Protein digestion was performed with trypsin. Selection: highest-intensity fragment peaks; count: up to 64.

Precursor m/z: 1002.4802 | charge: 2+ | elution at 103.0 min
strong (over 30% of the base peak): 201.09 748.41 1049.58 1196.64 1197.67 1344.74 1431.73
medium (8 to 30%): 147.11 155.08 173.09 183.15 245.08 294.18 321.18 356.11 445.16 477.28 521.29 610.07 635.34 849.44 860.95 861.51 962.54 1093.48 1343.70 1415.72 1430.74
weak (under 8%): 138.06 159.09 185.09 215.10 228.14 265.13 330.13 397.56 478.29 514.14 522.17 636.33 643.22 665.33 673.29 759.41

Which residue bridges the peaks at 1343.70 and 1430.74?
A difference of 87.04 is observed; it matches serine (S), residue mass 87.03.

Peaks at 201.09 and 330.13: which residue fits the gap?
The spacing comes out at 129.04. That corresponds to glutamate (E), residue mass 129.04.

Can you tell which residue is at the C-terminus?
Lysine (K).

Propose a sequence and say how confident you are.
#1 AEEDESFFSTILNSLSSK, 0.99

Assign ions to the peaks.
147.11 is y1, 173.09 is a2, 201.09 is b2, 228.14 is internal LN, 245.08 is internal ED, 321.18 is y3, 330.13 is b3, 445.16 is b4, 521.29 is y5, 635.34 is y6, 643.22 is b6-H2O, 748.41 is y7, 861.51 is y8, 962.54 is y9, 1049.58 is y10, 1196.64 is y11, 1343.70 is y12, 1430.74 is y13

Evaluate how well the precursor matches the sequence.
Theoretical m/z = 1002.4758, thus error = +4.3 ppm.